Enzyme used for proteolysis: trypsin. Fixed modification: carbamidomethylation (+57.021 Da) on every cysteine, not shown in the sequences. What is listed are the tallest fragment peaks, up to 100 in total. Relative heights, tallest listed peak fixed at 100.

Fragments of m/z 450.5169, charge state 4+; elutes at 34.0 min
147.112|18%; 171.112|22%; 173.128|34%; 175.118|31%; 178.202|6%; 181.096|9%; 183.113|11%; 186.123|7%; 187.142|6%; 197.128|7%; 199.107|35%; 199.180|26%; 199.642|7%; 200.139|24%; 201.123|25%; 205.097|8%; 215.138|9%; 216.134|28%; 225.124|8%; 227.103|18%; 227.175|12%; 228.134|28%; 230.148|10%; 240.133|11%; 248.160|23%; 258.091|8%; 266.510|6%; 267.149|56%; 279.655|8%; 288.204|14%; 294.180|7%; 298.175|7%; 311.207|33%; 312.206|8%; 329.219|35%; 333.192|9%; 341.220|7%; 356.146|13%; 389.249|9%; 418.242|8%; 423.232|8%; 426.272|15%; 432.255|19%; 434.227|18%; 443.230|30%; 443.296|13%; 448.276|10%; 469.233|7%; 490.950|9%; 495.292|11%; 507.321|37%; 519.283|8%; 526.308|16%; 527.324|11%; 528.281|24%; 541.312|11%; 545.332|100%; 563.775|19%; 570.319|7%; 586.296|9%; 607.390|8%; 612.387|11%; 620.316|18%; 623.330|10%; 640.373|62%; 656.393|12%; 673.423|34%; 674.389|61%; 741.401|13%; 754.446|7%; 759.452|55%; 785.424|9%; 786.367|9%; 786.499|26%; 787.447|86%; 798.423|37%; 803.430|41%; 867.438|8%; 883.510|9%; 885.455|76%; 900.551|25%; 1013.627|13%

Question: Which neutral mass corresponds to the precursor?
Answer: That works out to 1798.038 Da: (m/z − 1.00728) × 4.

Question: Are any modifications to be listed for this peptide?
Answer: The answer is no.

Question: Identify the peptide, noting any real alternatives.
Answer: SKLPCSILNIKPTVTK
Posterior probability: 0.99

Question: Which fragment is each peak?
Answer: 147.112 [y1], 248.160 [y2], 448.276 [y4], 545.332 [y5], 673.423 [y6], 786.499 [y7], 900.551 [y8], 1013.627 [y9], 507.321 [y9²⁺], 490.950 [y13³⁺], 216.134 [b2], 329.219 [b3], 426.272 [b4], 586.296 [b5], 230.148 [y2-H2O], 527.324 [y5-H2O], 656.393 [y6-NH3], 883.510 [y8-NH3], 199.107 [b2-NH3], 311.207 [b3-H2O], 298.175 [internal PTV], 341.220 [internal ILN]

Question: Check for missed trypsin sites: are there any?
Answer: Missed cleavage count: 1; located after K2.

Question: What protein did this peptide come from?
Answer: Lipid droplet-associated triacylglycerol lipase (YPR147C, Q06522), residues 9 to 24.